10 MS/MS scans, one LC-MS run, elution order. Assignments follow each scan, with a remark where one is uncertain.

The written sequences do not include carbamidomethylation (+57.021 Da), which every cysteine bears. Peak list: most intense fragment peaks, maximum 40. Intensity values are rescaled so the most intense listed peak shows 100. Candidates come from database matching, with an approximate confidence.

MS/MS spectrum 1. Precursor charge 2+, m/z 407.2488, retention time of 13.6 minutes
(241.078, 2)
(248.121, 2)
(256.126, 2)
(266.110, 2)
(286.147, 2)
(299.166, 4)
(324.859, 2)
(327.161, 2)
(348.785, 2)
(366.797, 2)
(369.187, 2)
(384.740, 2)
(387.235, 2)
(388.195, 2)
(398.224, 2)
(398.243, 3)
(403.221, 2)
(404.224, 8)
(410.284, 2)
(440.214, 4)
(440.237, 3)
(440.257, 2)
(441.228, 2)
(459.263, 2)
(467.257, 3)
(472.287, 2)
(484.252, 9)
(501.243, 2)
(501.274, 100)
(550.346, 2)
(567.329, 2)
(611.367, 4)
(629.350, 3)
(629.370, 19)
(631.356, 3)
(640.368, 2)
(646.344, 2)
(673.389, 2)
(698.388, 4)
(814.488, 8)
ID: ALKPTGAR
P(correct): 55%
Next best: -
Observed mass: 812.483 Da
Ion assignments:
286.147  y3-NH3
398.243  precursor-H2O++
404.224  y4
410.284  b4
484.252  y5-NH3
501.274  y5
550.346  b6-H2O
611.367  y6-H2O
629.370  y6

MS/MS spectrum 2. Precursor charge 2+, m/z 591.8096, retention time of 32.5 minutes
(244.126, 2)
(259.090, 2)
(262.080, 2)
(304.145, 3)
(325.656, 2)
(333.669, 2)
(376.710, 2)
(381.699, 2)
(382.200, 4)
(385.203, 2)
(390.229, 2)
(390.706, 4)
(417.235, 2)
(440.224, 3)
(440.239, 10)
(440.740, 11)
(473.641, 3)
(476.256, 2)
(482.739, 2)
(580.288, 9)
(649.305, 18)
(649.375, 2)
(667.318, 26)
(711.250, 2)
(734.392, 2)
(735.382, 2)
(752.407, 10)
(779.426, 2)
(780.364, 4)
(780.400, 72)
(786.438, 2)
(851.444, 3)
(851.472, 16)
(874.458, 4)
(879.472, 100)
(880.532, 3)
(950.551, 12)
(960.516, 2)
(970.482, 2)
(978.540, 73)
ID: RPYYSIVVAD
P(correct): 98%
Next best: -
Source protein: Small ribosomal subunit protein bS16 (rpsP, B8GVS9)
Residues: 14-23
Observed mass: 1181.605 Da
Order not shown by the fragments: R1-Y4, A9-D10
Ion assignments:
381.699  b6-H2O++
390.706  b6++
440.239  b7++
440.740  b7++ iso1
580.288  b4
649.305  b5-H2O
667.318  b5
752.407  a6
780.400  b6
851.472  a7
879.472  b7
978.540  b8

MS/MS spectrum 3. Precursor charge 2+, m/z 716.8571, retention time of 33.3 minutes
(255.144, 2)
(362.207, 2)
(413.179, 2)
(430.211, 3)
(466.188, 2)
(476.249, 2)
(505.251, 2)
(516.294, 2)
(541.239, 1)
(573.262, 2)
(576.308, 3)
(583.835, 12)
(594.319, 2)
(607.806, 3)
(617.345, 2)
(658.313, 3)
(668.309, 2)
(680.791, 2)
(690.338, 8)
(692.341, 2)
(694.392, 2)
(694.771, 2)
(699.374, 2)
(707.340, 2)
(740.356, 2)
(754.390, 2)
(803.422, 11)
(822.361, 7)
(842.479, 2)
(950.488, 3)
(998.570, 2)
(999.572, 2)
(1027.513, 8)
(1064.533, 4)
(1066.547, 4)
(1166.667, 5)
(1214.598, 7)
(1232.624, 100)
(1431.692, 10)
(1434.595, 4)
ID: AEPANFLDVGGGASK
P(correct): 99%
Next best: -
Source protein: Succinate--CoA ligase [ADP-forming] subunit beta (sucC, B8GYZ1)
Residues: 291-305
Observed mass: 1431.700 Da
Order not shown by the fragments: A1-E2, P3-A4, D8-V9, G12-K15
Ion assignments:
362.207  y4
466.188  b5-NH3
476.249  y6
607.806  y13-H2O++
658.313  internal-PANFLD
690.338  y8
803.422  y9
950.488  y10
1064.533  y11
1232.624  y13

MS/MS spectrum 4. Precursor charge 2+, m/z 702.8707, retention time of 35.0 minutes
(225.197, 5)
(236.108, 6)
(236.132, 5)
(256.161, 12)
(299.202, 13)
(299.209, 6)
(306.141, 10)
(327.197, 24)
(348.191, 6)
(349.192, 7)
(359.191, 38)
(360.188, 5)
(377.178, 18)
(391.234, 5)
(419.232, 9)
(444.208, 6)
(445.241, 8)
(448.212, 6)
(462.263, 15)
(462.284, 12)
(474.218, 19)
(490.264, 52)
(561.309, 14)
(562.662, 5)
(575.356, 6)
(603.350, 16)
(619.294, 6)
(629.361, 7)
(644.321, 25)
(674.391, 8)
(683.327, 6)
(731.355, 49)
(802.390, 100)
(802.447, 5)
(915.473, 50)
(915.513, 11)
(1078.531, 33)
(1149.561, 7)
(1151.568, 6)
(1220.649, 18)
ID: IAAAYIASGLDPDK
P(correct): 99%
Next best: -
Source protein: Tryptophan--tRNA ligase (trpS, Q9AC05)
Residues: 72-85
Observed mass: 1403.727 Da
Order not shown by the fragments: I1-A3, G9-L10, P12-K14
Ion assignments:
256.161  b3
306.141  internal-AAY
327.197  b4
348.191  internal-AYI
359.191  y3
377.178  internal-AAAY
474.218  y4
490.264  b5
575.356  a6
603.350  b6
644.321  y6
674.391  b7
731.355  y7
802.390  y8
915.473  y9
1078.531  y10
1149.561  y11

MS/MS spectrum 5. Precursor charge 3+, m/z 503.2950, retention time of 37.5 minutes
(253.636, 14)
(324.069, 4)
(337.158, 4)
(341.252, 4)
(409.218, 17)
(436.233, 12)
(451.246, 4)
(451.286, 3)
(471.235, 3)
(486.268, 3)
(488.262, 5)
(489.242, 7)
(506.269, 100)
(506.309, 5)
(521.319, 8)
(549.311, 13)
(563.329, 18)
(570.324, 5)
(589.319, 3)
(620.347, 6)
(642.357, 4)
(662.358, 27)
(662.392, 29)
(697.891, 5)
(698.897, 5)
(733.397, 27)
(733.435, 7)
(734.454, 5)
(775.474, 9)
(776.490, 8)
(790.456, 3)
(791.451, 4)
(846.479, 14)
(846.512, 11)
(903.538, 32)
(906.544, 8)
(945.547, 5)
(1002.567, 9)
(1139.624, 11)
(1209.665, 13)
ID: ILAAHGVIAGVPFSR
P(correct): 99%
Next best: -
Source protein: Probable glycine dehydrogenase (decarboxylating) subunit 1 (gcvPA, B8H4V4)
Residues: 397-411
Observed mass: 1506.863 Da
Order not shown by the fragments: L2-A4, F13-R15
Ion assignments:
253.636  y4++
337.158  internal-AAHG
409.218  y3
488.262  y4-H2O
489.242  y4-NH3
506.269  y4
506.309  b5
563.329  b6
570.324  y11++
662.358  y6
662.392  b7
697.891  y14++
733.397  y7
775.474  b8
846.479  y8
846.512  b9
903.538  b10
945.547  y9
1002.567  y10
1139.624  y11

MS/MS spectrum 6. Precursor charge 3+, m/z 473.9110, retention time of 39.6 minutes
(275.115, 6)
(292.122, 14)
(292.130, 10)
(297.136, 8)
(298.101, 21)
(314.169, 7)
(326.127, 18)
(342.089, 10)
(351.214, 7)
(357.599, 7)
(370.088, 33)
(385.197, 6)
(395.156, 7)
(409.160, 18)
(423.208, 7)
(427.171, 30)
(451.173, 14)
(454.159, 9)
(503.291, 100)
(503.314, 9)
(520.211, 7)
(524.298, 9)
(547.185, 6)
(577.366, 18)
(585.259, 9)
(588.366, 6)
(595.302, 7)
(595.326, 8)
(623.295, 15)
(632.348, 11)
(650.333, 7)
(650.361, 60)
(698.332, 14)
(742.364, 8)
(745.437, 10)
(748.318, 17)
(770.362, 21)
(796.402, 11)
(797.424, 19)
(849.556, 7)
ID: GHMTPVFFGSALR
P(correct): 90%
Next best: -
Source protein: Peptide chain release factor 3 (prfC, A0A0H3C769)
Residues: 250-262
Observed mass: 1418.711 Da
Order not shown by the fragments: G1-M3, P5-V6, G9-R13
Ion assignments:
292.130  internal-FGS
326.127  b3
409.160  b4-H2O
427.171  b4
503.291  y5
595.302  a6
623.295  b6
632.348  y6-H2O
650.361  y6
742.364  a7
770.362  b7
797.424  y7

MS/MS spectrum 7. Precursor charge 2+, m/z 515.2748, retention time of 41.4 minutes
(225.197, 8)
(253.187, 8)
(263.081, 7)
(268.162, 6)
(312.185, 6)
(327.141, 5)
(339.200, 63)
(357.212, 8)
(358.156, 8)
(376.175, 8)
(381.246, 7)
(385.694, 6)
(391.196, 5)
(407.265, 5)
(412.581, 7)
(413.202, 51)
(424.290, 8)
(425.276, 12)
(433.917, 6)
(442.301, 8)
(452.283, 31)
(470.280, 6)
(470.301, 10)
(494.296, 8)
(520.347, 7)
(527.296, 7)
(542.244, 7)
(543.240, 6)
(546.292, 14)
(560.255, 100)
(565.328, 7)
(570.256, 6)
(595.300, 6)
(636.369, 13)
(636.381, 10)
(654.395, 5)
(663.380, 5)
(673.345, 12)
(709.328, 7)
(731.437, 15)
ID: ALATLPSLDE
P(correct): 35%
Next best: -
Observed mass: 1028.535 Da
Ion assignments:
339.200  b4-H2O
357.212  b4
358.156  y3-H2O
376.175  y3
452.283  b5-H2O
470.301  b5
542.244  y5-H2O
560.255  y5
636.369  b7-H2O
654.395  b7
673.345  y6

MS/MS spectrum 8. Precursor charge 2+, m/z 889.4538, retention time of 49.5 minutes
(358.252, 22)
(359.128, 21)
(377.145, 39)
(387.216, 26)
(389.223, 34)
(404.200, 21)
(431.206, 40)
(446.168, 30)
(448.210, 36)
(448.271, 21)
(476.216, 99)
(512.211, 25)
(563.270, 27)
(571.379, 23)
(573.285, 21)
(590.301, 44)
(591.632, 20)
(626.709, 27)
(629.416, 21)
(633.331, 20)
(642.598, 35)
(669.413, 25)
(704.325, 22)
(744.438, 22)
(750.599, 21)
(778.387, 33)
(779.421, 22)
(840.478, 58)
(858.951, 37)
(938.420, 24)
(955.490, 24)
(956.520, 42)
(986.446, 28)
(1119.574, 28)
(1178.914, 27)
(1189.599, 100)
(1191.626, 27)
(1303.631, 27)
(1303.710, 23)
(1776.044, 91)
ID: GDGFVLAYDPDISAPIK
P(correct): 70%
Next best: -
Observed mass: 1776.893 Da
Ion assignments:
359.128  b4-H2O
377.145  b4
476.216  b5
840.478  y8
938.420  b9
955.490  y9
1189.599  y11

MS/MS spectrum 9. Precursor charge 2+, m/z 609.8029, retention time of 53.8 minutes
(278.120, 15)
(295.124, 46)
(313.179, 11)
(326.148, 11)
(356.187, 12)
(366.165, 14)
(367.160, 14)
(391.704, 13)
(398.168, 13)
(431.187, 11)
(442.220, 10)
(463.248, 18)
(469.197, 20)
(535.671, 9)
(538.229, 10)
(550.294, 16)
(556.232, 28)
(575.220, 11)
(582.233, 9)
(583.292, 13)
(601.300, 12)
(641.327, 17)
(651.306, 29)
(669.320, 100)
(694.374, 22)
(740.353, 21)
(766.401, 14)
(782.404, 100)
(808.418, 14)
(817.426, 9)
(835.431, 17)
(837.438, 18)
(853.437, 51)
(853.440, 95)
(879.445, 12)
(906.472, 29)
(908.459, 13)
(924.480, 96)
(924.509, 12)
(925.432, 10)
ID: SPGDGAALLAAFE
P(correct): 85%
Next best: -
Source protein: Bifunctional protein HldE (hldE, Q9A2C5)
Residues: 130-142
Observed mass: 1217.591 Da
Order not shown by the fragments: S1-A7, F12-E13
Ion assignments:
295.124  y2
366.165  y3
398.168  internal-PGDGA
538.229  b7-H2O
550.294  y5
556.232  b7
601.300  precursor-NH3++
641.327  a8
651.306  b8-H2O
669.320  b8
782.404  b9
835.431  b10-H2O
853.440  b10
906.472  b11-H2O
924.480  b11

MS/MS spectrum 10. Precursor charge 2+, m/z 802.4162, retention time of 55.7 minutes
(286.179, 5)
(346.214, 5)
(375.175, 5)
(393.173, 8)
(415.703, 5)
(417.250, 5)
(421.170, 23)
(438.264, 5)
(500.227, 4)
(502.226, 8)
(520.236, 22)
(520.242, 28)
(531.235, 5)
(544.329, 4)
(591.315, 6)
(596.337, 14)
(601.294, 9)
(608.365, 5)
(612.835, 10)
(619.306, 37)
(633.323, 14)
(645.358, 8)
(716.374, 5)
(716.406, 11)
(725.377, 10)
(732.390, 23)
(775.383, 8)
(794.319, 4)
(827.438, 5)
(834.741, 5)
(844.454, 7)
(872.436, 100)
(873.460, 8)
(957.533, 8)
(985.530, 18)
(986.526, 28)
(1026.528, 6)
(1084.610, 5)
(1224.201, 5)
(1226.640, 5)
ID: SDAFVVLPGGIGTLEE
P(correct): 90%
Next best: -
Source protein: Cytokinin riboside 5'-monophosphate phosphoribohydrolase (CCNA_01372, A0A0H3C6D2)
Residues: 104-119
Observed mass: 1602.818 Da
Order not shown by the fragments: S1-F4, G9-E16
Ion assignments:
346.214  internal-FVV
417.250  internal-AFVV
421.170  b4
502.226  b5-H2O
520.242  b5
591.315  a6
601.294  b6-H2O
619.306  b6
732.390  b7
775.383  y8
872.436  y9
985.530  y10

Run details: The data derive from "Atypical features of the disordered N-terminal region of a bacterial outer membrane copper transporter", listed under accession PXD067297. Organism of origin: Caulobacter vibrioides NA1000. Recorded for this sample: strain: NA1000; medium: PYE. The digesting enzyme was trypsin. The instrument was timsTOF Pro.